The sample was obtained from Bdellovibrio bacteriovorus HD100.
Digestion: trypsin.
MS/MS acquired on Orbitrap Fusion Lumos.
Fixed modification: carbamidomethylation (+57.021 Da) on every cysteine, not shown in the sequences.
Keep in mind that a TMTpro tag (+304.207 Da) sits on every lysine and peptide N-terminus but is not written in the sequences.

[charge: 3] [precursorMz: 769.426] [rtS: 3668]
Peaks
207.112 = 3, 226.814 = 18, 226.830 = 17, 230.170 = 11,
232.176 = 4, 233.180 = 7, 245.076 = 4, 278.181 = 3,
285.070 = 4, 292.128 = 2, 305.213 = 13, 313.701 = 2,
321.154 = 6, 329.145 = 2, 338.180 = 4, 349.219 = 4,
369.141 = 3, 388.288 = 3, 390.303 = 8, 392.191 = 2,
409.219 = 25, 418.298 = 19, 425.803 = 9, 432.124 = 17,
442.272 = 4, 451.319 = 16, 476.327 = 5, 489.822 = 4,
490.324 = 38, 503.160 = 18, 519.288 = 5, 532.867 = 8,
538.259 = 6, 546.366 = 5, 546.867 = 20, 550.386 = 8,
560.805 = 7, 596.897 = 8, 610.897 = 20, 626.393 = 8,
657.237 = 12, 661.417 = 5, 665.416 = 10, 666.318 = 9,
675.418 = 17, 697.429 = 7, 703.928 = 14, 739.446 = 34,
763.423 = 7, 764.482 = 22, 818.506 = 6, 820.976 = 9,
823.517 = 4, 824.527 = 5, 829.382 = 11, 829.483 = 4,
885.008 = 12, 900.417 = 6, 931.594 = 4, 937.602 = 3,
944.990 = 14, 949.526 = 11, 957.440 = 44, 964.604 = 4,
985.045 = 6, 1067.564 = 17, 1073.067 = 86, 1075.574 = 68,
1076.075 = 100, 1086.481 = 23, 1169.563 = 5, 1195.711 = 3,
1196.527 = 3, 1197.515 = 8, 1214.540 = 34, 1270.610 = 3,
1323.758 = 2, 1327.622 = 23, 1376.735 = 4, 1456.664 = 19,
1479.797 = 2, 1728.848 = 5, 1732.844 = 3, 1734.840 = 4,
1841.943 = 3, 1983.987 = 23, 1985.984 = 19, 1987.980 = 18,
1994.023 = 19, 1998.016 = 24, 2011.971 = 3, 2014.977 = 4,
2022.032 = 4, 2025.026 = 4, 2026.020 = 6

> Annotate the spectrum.
| m/z | ion |
|---|---|
| 292.128 | internal GAY |
| 305.213 | intact tag |
| 321.154 | y2-NH3 |
| 329.145 | internal QEA |
| 338.180 | y2 |
| 390.303 | a1 |
| 392.191 | y3-NH3 |
| 409.219 | y3 |
| 418.298 | b1 |
| 425.803 | b2++ |
| 490.324 | b3++ |
| 538.259 | y4 |
| 546.867 | b4++ |
| 610.897 | b5++ |
| 666.318 | y5 |
| 675.418 | b6++ |
| 703.928 | b7++ |
| 739.446 | b8++ |
| 763.423 | precursor-H2O+++ |
| 820.976 | b9++ |
| 829.382 | y6 |
| 885.008 | b10++ |
| 900.417 | y7 |
| 944.990 | y13++ |
| 949.526 | b11++ |
| 957.440 | y8 |
| 985.045 | b12++ |
| 1086.481 | y9 |
| 1196.527 | y10-H2O |
| 1197.515 | y10-NH3 |
| 1214.540 | y10 |
| 1327.622 | y11 |
| 1456.664 | y12 |

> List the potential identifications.
LKEIQEGAYQEAYR
Assignment confidence: firm
Not ruled out: none found